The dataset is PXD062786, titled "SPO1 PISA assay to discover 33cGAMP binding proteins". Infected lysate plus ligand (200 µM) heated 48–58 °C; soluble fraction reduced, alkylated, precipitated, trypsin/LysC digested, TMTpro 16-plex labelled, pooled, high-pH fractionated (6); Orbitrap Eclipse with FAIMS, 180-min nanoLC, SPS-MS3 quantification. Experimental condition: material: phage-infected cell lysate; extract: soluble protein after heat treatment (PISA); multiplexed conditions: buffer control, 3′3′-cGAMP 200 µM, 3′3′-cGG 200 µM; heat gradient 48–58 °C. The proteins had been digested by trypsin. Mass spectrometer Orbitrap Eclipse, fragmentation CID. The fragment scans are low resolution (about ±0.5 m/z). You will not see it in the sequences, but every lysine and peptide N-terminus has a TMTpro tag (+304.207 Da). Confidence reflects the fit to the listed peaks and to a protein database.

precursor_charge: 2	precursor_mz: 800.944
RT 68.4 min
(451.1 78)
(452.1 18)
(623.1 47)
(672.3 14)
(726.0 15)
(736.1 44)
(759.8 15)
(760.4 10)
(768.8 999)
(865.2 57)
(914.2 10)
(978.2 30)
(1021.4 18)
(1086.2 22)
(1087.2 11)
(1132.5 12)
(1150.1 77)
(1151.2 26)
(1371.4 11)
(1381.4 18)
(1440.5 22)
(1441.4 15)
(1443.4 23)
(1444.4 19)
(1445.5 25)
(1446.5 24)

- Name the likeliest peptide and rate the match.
  M(+15.99)QGVEIGDK (confidence 99%)

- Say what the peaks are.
  * 451.1 = y1
* 623.1 = y3
* 978.2 = b6

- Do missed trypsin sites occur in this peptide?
  No missed sites.

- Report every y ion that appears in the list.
  y1 and y3.

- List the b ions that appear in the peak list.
  b6.